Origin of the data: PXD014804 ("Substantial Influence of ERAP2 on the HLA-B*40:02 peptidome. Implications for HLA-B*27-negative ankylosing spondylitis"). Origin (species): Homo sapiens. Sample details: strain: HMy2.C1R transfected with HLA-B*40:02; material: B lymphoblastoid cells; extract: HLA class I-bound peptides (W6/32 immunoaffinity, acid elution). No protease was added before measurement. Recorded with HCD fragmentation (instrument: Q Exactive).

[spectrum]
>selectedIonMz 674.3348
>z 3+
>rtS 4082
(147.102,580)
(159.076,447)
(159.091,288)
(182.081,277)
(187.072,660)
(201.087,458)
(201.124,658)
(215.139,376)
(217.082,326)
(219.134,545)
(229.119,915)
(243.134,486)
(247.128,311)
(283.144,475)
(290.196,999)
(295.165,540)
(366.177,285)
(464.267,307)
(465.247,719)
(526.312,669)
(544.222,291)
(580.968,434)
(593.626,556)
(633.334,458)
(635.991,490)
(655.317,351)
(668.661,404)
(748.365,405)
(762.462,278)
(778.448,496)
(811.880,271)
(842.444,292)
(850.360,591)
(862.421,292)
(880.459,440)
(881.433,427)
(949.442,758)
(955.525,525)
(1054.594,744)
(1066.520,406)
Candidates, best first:
#1 LERYIYNREEFARFD: possible
Precursor neutral mass: 2019.983 Da
Assignments: 655.317 (y5), 811.880 (y12(2+)), 593.626 (y13(3+)), 243.134 (b2), 881.433 (y13-17(2+)), 748.365 (b11-18(2+)), 862.421 (b13-17(2+)), 215.139 (a2), 668.661 (precursor-17(3+))